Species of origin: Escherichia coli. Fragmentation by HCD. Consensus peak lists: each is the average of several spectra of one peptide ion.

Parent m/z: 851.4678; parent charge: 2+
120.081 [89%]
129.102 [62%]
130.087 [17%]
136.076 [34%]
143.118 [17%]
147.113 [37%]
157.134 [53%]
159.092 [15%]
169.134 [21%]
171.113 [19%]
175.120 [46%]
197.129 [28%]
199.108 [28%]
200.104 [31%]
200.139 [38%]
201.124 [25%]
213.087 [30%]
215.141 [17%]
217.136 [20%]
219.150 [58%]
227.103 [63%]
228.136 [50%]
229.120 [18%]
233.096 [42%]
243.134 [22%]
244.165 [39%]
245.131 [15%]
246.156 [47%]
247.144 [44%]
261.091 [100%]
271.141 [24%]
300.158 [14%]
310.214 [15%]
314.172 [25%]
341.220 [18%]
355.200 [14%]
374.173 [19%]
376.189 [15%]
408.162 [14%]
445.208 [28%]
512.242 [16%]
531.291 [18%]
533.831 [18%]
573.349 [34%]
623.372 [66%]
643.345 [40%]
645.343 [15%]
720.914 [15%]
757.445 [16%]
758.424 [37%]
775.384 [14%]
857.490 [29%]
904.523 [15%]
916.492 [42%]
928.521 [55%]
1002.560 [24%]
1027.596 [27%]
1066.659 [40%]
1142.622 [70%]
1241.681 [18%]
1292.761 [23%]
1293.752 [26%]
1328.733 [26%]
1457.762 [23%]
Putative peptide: AQAADILALFDERLR
Estimated probability: 0.90
Close rivals: none in contention
Modifications: none | Elemental formula: C75H124N22O23 | Matched intensity: 14% | Protein match: Flagellar motor switch protein FliG (fliG, P0ABZ1) | Location: 140-154 | Residues whose order the peaks leave open: A1-Q2, A4-D5, I6-D11, E12-L14
Explained peaks: 175.120 y_1, 573.349 y_4, 623.372 y_10 2+, 200.104 b_2, 271.141 b_3, 120.081 F immonium